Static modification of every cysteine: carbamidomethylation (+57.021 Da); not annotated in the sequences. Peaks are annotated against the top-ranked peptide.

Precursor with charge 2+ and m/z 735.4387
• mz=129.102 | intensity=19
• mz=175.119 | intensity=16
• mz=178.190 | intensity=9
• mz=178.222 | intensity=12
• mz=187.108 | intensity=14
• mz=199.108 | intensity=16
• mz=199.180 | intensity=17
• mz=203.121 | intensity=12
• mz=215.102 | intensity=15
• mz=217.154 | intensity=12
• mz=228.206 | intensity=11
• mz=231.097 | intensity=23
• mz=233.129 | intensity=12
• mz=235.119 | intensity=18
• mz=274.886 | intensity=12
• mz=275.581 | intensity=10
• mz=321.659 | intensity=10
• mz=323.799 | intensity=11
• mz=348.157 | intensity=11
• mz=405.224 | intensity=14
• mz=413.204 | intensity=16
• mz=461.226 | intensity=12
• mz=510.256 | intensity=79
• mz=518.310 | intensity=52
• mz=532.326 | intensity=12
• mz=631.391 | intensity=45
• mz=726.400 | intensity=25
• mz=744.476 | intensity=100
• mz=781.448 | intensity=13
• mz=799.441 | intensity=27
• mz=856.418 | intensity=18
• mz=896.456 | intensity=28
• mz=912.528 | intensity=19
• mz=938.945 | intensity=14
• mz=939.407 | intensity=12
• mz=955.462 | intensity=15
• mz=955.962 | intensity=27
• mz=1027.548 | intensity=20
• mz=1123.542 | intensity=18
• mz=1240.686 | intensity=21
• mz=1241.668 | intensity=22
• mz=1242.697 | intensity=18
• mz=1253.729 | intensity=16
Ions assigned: 744.476 b7 | 510.256 PPTVD internal | 518.310 PHAVL internal | 631.391 b6 | 726.400 y7 | 199.180 a2 | 413.204 PTVD internal | 1253.729 b12 | 405.224 PHAV internal | 532.326 b5 | 217.154 y2
Ranked matches:
#1 LIPHAVLPPTVDVV - medium
Measured neutral mass: 1468.863 Da

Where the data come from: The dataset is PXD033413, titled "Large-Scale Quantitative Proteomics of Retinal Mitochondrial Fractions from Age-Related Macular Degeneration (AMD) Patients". The sample was taken from Homo sapiens. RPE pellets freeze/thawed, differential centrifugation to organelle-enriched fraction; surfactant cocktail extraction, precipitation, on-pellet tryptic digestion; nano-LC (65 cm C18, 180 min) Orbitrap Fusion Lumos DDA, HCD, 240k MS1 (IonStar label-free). The sample: material: retinal pigment epithelium, organelle-enriched fraction; clinical group: early AMD (Minnesota Grading System stage 2). Enzyme: trypsin. The instrument used was Orbitrap Fusion Lumos.